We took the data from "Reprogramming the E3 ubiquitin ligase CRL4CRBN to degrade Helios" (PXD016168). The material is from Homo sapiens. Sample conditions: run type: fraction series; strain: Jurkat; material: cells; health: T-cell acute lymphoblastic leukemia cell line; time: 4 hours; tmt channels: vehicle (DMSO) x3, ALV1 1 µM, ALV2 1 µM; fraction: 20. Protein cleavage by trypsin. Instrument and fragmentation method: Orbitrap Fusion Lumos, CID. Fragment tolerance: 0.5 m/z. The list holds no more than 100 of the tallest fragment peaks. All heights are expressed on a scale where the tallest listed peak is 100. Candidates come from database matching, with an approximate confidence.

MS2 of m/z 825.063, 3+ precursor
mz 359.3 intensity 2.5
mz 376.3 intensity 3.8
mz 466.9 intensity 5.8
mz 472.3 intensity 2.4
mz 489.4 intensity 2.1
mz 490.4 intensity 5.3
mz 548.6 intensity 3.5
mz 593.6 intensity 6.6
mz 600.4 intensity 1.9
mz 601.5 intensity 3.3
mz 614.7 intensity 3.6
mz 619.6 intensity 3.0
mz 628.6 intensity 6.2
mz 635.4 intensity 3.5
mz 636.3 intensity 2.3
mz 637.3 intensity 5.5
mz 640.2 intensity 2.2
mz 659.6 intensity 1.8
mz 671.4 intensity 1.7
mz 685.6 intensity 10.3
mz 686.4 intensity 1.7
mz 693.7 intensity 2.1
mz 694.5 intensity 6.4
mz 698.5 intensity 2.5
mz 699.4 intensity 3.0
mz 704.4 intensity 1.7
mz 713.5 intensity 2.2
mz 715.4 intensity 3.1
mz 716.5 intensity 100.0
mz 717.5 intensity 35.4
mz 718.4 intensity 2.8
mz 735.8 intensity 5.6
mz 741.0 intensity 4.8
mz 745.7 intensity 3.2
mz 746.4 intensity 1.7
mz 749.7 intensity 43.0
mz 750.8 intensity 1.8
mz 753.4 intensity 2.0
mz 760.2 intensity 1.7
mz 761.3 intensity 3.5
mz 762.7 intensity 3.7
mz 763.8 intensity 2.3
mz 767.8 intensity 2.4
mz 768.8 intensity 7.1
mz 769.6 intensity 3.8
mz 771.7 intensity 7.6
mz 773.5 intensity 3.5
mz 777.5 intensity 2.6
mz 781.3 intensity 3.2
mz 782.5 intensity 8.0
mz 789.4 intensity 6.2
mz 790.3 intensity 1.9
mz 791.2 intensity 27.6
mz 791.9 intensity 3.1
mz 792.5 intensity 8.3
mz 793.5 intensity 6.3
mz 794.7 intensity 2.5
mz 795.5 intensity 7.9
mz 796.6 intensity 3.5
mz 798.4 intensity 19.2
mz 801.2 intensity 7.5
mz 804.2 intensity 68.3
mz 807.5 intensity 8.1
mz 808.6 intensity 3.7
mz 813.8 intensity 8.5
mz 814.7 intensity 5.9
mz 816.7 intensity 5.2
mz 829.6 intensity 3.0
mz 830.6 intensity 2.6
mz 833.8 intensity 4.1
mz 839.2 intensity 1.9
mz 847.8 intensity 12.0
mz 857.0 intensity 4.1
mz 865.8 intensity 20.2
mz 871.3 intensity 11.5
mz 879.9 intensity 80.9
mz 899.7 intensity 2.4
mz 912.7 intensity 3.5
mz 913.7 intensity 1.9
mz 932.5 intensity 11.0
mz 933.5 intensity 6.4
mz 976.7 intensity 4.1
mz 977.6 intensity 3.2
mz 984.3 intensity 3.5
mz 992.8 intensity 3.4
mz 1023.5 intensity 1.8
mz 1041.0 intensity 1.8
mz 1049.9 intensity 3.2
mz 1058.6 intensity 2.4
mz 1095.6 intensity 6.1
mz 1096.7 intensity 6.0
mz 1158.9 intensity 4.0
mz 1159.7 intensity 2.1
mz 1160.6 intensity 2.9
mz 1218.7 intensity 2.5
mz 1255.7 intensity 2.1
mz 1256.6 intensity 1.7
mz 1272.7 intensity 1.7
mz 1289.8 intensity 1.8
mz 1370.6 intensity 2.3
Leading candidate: (tmt)-EIYC(cam)HYC(cam)NQM(ox)IPENK(tmt)
Certainty: 0.99
Could also be: none found
Modifications: a TMT 6/10/11-plex tag on the N-terminus, carbamidomethylation on C4, carbamidomethylation on C7, oxidation on M10 and a TMT 6/10/11-plex tag on K15 | Chemical formula: C101[13C]8H167N25[15N]2O32S3 | Monoisotopic mass: 2472.1642 Da | Protein: XIAP-associated factor 1 (XAF1, Q6GPH4) | Taxon: Homo sapiens | Residues the ladder does not order: E1-Y3, P12-E13
Assignments:
mz,ion
716.5,y4
749.7,b9++
717.5,y4 isotope
871.3,b11-NH3++
932.5,b5
685.6,b8++
813.8,b10-H2O++
795.5,b4
933.5,b5 isotope
1095.6,b6
490.4,y2
976.7,y6
376.3,y1
635.4,b3
796.6,b4 isotope
977.6,y6 isotope
829.6,y5
1218.7,y8
698.5,y4-H2O
1255.7,b7
1256.6,b7 isotope